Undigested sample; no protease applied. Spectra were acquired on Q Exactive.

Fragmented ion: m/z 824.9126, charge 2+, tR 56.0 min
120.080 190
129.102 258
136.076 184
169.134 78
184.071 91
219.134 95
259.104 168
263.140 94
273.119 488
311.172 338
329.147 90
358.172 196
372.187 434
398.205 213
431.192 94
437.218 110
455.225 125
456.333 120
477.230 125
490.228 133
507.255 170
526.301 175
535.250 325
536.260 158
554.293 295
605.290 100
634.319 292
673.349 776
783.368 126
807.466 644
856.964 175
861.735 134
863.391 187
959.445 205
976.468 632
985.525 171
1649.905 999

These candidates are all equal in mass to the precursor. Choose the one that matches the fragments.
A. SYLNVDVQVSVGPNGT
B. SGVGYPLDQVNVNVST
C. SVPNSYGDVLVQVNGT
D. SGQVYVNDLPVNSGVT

D fits best. Matching b and y ions: 0 for A, 0 for B, 1 for C and 9 for D.

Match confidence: 0.99
Peaks accounted for: 136.076 [Y immonium] | 219.134 [y2] | 259.104 [int NSG] | 263.140 [int VY] | 273.119 [b3] | 311.172 [int PVN] | 329.147 [int VND] | 358.172 [int VNSG] | 372.187 [b4] | 398.205 [int PVNS] | 455.225 [int PVNSG] | 477.230 [y5] | 507.255 [a5] | 535.250 [b5] | 554.293 [int PVNSGV] | 634.319 [b6] | 673.349 [y7] | 863.391 [b8] | 959.445 [b9-NH3] | 976.468 [b9]